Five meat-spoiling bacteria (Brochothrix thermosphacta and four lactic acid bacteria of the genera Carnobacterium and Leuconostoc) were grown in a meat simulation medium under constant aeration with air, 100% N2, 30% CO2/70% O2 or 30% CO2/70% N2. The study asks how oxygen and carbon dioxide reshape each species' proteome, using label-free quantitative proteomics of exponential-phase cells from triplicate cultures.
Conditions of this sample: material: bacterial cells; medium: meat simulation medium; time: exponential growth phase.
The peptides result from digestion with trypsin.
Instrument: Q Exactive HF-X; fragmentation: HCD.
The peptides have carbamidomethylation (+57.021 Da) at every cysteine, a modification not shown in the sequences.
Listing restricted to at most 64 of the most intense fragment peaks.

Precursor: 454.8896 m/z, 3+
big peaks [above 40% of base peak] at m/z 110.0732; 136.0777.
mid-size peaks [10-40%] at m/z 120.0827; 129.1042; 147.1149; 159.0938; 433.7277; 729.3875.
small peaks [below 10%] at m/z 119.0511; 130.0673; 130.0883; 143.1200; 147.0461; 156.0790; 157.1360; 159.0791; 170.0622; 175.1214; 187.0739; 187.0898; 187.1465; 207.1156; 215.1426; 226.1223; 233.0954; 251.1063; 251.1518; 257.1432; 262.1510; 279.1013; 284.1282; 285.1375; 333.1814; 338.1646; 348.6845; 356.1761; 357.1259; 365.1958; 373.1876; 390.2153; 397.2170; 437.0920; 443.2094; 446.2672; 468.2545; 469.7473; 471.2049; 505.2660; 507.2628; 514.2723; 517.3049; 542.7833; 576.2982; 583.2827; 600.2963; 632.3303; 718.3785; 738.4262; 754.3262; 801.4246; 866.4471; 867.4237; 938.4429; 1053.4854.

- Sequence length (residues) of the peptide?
  It contains 12 residues.

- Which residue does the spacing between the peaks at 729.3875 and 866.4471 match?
  Subtraction gives 137.0596, which matches the residue mass of histidine (H) (137.0589).

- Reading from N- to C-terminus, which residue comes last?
  K, lysine.

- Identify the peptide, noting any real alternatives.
  YDAFHPDALADK (99%)

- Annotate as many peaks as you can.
  imm Y: 136.08
imm H: 110.07
y7: 729.39
y1-H2O: 129.10
y1: 147.11
imm F: 120.08
y8++: 433.73
y11++: 600.30
a2: 251.11
y1-NH3: 130.09
int AFH: 356.18
y3: 333.18
int DAFH: 471.20
b2: 279.10
int FH: 285.14
int PDA: 284.13
y5: 517.30
int PDALAD: 583.28
y10++: 542.78
y7++: 365.20
y6: 632.33
y8: 866.45
y4: 446.27
int FH-CO: 257.14
int DA-CO: 159.08
int DA: 187.07
int PDALA: 468.25
y9++: 507.26

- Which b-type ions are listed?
  b2.

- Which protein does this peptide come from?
  Protein DltD (dltD, A0A291KH91, Brochothrix thermosphacta), residues 76 to 87.

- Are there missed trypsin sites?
  None.

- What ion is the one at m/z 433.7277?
  m/z 433.7277 = y8++; the last 8 residues (HPDALADK), charge 2+.